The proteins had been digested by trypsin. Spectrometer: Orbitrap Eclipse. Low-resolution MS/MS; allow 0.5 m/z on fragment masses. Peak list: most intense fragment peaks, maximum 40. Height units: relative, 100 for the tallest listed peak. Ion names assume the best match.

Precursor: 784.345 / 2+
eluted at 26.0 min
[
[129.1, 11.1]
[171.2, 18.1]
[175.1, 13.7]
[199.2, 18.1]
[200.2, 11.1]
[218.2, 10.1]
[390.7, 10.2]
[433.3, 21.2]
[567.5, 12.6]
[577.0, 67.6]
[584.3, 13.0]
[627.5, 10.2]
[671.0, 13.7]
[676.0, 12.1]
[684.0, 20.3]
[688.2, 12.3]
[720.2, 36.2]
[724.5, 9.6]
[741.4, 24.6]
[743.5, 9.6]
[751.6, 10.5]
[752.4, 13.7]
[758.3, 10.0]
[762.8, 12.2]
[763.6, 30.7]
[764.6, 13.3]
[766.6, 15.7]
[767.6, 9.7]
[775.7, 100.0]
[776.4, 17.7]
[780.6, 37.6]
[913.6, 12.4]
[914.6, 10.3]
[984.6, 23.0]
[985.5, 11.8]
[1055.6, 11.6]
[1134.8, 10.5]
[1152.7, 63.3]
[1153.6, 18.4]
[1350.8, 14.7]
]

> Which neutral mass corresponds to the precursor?
The neutral mass is 1566.675 Da, from (m/z − 1.00728) × 2.

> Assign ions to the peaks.
* 175.1 = y1
* 741.4 = y7
* 913.6 = y9
* 984.6 = y10
* 1055.6 = y11
* 1152.7 = y12
* 577.0 = y12^2
* 1350.8 = y14
* 676.0 = y14^2
* 218.2 = b2
* 584.3 = b6
* 433.3 = y4-17
* 724.5 = y7-17
* 627.5 = a7 or y13^2
* 775.7 = parent-18^2
* 985.5 = y10 13C
* 1153.6 = y12 13C

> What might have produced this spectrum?
1) GC(cam)PTPAAGDSGFTSSR: 99%

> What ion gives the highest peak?
It is parent-18^2 at m/z 775.7: the whole peptide after loss of water.

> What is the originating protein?
Uncharacterized protein (TGME49_270940, S8GIY2), residues 770 to 785.

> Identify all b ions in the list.
b2 and b6.

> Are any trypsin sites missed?
No.